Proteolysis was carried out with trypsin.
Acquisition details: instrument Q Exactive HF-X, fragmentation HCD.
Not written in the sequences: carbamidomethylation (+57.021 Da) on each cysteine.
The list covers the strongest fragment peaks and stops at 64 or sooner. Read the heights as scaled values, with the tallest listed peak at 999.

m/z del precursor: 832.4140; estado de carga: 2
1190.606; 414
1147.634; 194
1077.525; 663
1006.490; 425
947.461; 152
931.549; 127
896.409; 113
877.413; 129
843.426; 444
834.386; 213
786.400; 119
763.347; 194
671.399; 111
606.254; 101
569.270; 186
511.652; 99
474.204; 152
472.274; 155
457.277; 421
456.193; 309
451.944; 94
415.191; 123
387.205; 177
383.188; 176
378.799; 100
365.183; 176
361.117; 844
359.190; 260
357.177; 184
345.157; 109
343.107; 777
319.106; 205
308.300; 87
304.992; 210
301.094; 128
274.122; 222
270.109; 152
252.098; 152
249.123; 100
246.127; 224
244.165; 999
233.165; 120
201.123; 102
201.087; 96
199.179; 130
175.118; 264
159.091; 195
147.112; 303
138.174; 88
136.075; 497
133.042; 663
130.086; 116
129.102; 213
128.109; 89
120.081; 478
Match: EACLLAYGWQLDPK
P(correct): 99%
Molecular formula: C76H114N18O22S | Monoisotopic mass: 1662.8076 Da | Matched intensity: 64% | Bonds covered: 11 of 13 | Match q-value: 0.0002 | Residues whose order the peaks leave open: E1-A2, W9-Q10
Peak identities: 147.11: y1, 244.17: y2, 359.19: y3, 472.27: y4, 786.40: y6, 843.43: y7, 1006.49: y8, 1077.53: y9, 1190.61: y10, 201.09: b2, 361.12: b3, 474.20: b4, 129.10: y1-H2O, 130.09: y1-NH3, 343.11: b3-H2O, 456.19: b4-H2O, 569.27: b5-H2O, 246.13: int CL-CO, 274.12: int CL, 345.16: int ACL, 357.18: int QLD, 387.21: int CLL, 133.04: Imm-C(cam), 136.08: Imm-Y, 159.09: Imm-W